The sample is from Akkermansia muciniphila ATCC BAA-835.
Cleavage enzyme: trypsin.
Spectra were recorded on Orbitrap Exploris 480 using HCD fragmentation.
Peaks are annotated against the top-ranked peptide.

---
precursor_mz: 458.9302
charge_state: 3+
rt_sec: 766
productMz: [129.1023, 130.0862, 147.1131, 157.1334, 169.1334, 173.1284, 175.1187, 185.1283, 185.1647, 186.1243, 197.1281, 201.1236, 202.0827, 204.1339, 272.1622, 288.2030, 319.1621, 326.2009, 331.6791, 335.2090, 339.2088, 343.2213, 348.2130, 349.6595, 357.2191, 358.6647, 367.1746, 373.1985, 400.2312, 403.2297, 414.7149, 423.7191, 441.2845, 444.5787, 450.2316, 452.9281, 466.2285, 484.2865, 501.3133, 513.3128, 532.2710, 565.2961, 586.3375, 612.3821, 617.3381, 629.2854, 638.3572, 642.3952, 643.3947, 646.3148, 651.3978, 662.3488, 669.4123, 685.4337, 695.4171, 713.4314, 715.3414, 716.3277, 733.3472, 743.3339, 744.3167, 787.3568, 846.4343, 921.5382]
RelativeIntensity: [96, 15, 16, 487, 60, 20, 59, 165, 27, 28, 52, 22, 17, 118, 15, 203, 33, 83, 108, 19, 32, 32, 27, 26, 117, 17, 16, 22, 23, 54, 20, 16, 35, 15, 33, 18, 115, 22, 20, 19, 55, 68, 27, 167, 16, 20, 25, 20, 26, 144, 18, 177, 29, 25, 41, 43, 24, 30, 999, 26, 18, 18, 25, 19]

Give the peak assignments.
{"y_1": 147.1131, "y_2": 204.1339, "y_3": 319.1621, "y_4": 466.2285, "y_5": 565.2961, "y_6": 662.3488, "y_6++": 331.6791, "y_11++": 638.3572, "b_4": 484.2865, "b_5": 612.3821, "b_6": 713.4314, "b_6++": 357.2191, "y_1-H2O": 129.1023, "y_1-NH3": 130.0862, "y_2-H2O": 186.1243, "y_7-H2O++": 373.1985, "b_6-H2O": 695.4171, "b_6-H2O++": 348.2130, "a_2": 185.1647, "a_6": 685.4337, "parent-H2O+++": 452.9281, "internal RDK": 400.2312, "internal IRDK": 513.3128}

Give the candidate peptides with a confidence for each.
VIRDKTPVFDGK - firm, 99%
Probable second peptide in the scan: ALSNEDLR/2 at m/z 459.24, with y_1 175.1187, b_2 185.1283, b_3 272.1622, y_2 288.2030, y_3 403.2297, y_4 532.2710, y_5 646.3148, y_6 733.3472, y_7 846.4343